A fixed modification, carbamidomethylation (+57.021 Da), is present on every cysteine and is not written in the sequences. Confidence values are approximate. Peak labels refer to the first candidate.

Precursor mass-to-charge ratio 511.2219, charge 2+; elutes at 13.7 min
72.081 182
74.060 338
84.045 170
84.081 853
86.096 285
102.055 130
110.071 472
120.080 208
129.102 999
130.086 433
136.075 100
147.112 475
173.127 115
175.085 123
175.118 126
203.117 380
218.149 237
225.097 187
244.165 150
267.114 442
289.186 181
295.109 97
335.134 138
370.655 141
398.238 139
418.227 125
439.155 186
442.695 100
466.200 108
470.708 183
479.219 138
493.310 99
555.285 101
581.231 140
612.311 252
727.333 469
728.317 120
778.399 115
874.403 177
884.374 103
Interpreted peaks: y1 147.112, y2 218.149, y3 289.186, y4 418.227, y5 555.285, y6 612.311, y7 727.333, y8 874.403, b2 295.109, y1-H2O 129.102, y1-NH3 130.086, a2 267.114, p-CH4SO(2+) 479.219, int(DGHE) 439.155, imm. E-H2O 84.045, imm. K-NH3 84.081, imm. E 102.055, imm. H 110.071, imm. F 120.080
Sequence: M[Oxidation]FDGHEAAK
Match probability: 99%
Competing matches: nothing close
Modified residues: oxidation on M1
Backbone bonds with an ion: 8 of 8
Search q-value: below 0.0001
Species: Mytilus edulis
Residues the ladder does not order: none

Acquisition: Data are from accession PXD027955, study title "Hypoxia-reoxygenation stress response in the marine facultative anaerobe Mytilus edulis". The origin of the sample is Mytilus edulis. Sample details: material: digestive gland mitochondria; extract: phosphoprotein enrichment; treatment: normoxic control. Enzyme used for proteolysis: trypsin. Analysis was carried out on Q Exactive.